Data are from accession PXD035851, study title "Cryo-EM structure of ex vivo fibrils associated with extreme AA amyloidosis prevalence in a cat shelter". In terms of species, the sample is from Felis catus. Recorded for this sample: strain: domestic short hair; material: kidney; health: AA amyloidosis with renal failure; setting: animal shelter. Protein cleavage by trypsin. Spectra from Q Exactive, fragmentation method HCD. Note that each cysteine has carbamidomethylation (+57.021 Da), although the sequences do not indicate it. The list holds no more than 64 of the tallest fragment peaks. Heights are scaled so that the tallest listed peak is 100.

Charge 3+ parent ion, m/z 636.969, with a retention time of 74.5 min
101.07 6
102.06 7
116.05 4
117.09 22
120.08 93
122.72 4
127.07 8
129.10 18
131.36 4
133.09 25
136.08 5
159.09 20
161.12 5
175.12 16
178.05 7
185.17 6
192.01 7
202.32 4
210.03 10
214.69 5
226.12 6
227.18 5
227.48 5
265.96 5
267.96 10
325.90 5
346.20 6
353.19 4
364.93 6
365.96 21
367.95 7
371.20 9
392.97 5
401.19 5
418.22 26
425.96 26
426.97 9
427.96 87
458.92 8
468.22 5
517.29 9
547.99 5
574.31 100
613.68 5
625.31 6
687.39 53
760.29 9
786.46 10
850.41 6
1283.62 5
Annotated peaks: 175.12 is y1, 418.22 is y3, 517.29 is y4, 574.31 is y5, 687.39 is y6, 786.46 is y7, 760.29 is b7, 401.19 is y3-NH3, 101.07 is a2, 102.06 is E immonium, 120.08 is F immonium, 159.09 is W immonium
Suggested sequence: GANECDIESFVLGVWGR (0.90)
Modifications: only the fixed ones
Formula: C83H125N23O27S
Monoisotopic mass: 1907.8836 Da
Matched intensity: 47%
Bond coverage: 7 of 16
Protein: SMB domain-containing protein (TINAGL1, A0ABI7Y8I6)
Position in protein: 555-571